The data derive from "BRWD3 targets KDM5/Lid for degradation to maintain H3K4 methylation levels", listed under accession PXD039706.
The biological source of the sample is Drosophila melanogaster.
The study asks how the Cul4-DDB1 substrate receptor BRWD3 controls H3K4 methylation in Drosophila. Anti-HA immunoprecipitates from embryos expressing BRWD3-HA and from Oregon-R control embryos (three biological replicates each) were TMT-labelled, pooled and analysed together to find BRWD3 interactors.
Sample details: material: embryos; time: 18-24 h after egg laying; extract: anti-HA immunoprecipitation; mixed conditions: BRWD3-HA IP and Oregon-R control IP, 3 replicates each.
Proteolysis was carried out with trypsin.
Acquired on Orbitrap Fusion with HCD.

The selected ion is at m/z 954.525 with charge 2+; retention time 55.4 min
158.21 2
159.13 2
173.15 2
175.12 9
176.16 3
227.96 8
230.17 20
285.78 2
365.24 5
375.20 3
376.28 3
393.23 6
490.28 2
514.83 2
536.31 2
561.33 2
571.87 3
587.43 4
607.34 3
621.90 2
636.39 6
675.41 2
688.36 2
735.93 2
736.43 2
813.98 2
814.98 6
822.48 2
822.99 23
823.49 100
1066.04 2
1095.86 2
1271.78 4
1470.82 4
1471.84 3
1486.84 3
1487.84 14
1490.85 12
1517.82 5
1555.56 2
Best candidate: [TMT6plex]-YPALGQNQTVAC[Carbamidomethyl]K[TMT6plex] (confidence 0.90)
Modifications: a TMT 6/10/11-plex tag on the N-terminus, carbamidomethylation on C12 and a TMT 6/10/11-plex tag on K13
Elemental formula: C78[13C]8H140N20[15N]2O24S
Explained intensity: 15%
Bonds covered: 6 of 12
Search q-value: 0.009
Source protein: Eukaryotic translation initiation factor 2A (eIF2A, Q9VNX8)
Residues: 220-232
Residues the ladder does not order: L4-V10
Fragment ions: cleaved tag (230.17), b1 (393.23), a1 (365.24), y1 (376.28), y3 (607.34), y2 (536.31), b3 (561.33), b2 (490.28)